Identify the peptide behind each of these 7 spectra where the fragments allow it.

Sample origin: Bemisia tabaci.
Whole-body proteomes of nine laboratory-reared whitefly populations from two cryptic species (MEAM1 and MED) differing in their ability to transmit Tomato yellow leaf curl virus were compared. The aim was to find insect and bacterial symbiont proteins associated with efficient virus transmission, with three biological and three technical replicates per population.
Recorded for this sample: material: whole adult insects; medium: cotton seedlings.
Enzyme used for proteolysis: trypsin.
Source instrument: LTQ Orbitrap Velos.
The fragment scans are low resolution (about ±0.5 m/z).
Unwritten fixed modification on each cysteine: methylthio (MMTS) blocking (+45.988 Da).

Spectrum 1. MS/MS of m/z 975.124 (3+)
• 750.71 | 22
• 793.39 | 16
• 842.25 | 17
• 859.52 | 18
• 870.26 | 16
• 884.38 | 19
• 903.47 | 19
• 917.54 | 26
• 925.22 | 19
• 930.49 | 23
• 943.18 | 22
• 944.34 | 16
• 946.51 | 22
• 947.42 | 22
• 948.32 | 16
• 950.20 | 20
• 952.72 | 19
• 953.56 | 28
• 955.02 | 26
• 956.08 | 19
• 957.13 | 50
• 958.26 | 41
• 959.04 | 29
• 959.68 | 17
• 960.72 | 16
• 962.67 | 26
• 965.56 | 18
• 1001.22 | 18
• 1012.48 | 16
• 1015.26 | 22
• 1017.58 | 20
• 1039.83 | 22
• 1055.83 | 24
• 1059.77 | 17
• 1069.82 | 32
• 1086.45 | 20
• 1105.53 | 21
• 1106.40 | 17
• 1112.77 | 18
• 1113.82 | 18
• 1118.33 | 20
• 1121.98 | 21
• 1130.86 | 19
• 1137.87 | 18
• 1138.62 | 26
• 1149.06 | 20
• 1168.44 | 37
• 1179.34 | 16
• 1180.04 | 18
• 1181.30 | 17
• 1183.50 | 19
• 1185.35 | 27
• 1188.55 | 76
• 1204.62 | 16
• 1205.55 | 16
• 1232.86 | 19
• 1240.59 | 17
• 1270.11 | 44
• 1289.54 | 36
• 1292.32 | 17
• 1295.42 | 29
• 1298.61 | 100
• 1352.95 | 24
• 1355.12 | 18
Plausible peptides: no confident match

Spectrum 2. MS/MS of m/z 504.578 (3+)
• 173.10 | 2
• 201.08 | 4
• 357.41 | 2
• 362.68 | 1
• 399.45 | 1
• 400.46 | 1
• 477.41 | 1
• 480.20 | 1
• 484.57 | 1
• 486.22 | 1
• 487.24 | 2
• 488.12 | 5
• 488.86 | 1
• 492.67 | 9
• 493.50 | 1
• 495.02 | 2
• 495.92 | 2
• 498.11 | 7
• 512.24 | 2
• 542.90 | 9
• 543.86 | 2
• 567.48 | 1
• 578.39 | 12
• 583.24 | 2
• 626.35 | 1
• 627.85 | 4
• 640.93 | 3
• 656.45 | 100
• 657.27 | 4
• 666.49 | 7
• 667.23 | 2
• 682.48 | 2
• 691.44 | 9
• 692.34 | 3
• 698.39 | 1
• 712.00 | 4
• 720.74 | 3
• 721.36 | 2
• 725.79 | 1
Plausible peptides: unassigned

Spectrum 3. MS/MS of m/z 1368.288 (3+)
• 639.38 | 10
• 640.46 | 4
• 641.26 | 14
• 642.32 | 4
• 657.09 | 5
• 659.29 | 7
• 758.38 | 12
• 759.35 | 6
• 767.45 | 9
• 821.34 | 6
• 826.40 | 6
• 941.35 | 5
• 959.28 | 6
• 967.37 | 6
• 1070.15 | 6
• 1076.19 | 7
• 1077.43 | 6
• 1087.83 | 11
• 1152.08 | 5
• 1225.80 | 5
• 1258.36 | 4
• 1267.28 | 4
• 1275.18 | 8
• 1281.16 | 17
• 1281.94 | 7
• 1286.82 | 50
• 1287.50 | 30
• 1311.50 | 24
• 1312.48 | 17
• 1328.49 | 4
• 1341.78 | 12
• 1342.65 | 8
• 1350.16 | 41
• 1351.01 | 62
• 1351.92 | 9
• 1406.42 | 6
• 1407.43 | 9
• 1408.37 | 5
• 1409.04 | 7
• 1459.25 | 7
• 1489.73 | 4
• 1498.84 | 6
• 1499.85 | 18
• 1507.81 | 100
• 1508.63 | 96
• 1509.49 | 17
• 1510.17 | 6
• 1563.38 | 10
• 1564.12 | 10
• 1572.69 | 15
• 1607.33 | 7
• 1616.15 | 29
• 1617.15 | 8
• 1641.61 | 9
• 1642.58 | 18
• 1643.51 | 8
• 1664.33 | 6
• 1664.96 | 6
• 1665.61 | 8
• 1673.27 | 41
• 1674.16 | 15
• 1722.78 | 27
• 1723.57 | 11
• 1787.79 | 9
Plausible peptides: unassigned

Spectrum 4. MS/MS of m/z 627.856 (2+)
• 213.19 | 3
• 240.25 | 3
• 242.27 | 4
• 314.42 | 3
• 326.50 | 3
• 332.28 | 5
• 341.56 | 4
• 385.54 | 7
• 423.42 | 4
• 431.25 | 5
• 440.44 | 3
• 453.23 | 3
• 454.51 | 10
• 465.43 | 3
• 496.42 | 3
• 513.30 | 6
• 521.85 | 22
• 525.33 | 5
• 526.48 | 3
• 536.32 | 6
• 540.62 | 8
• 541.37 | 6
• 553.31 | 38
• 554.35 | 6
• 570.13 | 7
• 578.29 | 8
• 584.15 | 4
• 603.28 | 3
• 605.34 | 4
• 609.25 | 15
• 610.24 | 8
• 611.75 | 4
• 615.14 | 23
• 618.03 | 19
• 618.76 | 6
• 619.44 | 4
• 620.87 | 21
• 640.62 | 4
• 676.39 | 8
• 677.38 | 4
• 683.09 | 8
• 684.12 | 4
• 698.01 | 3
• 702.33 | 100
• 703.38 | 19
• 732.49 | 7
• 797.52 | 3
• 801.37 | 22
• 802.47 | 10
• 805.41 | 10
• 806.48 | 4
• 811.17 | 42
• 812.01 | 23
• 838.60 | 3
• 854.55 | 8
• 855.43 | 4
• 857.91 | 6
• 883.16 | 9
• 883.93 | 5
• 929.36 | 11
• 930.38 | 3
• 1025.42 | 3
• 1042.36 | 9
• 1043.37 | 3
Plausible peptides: {"VILQVPGNESAK": "90%"}
Calculated monoisotopic mass: 1253.6980 Da
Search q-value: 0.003
From protein: N-acetyltransferase domain-containing protein (BEMITA_LOCUS4264, A0A9P0A7U2)
Protein positions: 228-239
Protein's organism: Bemisia tabaci
Order not shown by the fragments: G7-K12
Fragment assignments:
213.19	b2
521.85	y10++
525.33	a5
536.32	b5-NH3
553.31	b5
554.35	b5 iso1
578.29	y11++
605.34	y6
618.76	parent-H2O++
702.33	y7
703.38	y7 iso1
801.37	y8
802.47	y8 iso1
929.36	y9
930.38	y9 iso1
1042.36	y10
1043.37	y10 iso1

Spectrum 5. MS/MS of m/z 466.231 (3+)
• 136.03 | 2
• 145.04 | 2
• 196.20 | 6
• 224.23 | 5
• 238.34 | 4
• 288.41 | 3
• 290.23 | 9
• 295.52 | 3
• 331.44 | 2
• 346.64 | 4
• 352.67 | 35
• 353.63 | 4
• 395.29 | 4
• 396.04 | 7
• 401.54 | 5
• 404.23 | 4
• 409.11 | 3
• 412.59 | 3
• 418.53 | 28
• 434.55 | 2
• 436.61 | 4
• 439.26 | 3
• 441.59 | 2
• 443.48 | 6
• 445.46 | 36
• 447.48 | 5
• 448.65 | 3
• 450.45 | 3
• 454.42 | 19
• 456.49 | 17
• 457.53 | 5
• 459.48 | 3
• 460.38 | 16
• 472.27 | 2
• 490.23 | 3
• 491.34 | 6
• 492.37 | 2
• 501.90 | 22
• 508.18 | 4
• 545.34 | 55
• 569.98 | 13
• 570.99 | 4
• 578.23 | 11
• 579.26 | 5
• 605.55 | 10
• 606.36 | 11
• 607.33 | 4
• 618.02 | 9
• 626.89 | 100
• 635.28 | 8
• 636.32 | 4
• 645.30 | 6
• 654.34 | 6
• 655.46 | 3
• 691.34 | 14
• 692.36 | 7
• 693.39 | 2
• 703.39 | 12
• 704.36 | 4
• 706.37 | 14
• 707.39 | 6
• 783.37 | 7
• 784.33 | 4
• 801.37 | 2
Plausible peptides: {"GSYSLVEADGSRR": "98%"}
Calculated monoisotopic mass: 1395.6743 Da
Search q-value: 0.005
From protein: Cuticle protein (BEMITA_LOCUS4210, A0A9P0A675)
Protein positions: 155-167
Protein's organism: Bemisia tabaci
Order not shown by the fragments: G1-S2, V6-R13
Fragment assignments:
136.03	imm(Y)
145.04	b2
290.23	b3-H2O
418.53	y11+++ or y3
445.46	y8++
460.38	parent-H2O+++
501.90	y9++
508.18	b5
545.34	y10++
618.02	y11-H2O++
626.89	y11++

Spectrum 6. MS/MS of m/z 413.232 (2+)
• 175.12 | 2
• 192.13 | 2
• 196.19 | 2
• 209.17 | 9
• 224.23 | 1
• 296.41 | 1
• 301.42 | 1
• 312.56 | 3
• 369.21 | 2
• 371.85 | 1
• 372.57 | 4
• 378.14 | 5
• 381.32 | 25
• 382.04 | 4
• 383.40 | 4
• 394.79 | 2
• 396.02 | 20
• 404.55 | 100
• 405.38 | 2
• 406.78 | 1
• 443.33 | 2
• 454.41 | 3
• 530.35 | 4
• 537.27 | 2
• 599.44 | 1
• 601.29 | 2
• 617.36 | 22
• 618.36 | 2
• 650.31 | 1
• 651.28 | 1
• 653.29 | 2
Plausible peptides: {"AHSAIQAK": "50%"}
Fragment assignments:
209.17	b2
404.55	parent-H2O++
530.35	y5
617.36	y6
618.36	y6 iso1

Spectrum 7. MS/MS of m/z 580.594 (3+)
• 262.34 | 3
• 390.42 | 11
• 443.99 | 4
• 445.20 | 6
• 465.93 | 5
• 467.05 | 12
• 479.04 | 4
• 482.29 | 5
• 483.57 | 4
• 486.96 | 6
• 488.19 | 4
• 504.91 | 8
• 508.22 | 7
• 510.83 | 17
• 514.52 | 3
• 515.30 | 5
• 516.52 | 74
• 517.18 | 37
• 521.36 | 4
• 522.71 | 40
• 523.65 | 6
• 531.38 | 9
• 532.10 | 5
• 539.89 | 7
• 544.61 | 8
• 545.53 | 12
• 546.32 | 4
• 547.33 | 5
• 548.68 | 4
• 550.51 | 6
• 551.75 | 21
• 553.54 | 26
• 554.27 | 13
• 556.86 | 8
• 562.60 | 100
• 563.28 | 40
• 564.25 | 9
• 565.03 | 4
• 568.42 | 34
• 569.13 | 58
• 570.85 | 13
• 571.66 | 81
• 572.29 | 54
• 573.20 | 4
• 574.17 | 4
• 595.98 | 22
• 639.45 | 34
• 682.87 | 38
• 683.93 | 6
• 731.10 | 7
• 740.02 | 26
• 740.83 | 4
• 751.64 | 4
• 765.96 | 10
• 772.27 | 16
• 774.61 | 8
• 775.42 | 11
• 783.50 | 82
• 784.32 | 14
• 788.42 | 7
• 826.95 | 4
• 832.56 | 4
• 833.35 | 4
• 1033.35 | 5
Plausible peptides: {"SSSNSSSGASHHHASATK": "99%"}
Calculated monoisotopic mass: 1738.7619 Da
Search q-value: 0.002
From protein: Uncharacterized protein (BEMITA_LOCUS11917, A0A9P0F5U4)
Protein positions: 74-91
Protein's organism: Bemisia tabaci
Order not shown by the fragments: S7-K18
Fragment assignments:
522.71	y16+++
551.75	y17+++
595.98	y12++
639.45	y13++
682.87	y14++
740.02	y15++
774.61	y16-H2O++
783.50	y16++
826.95	y17++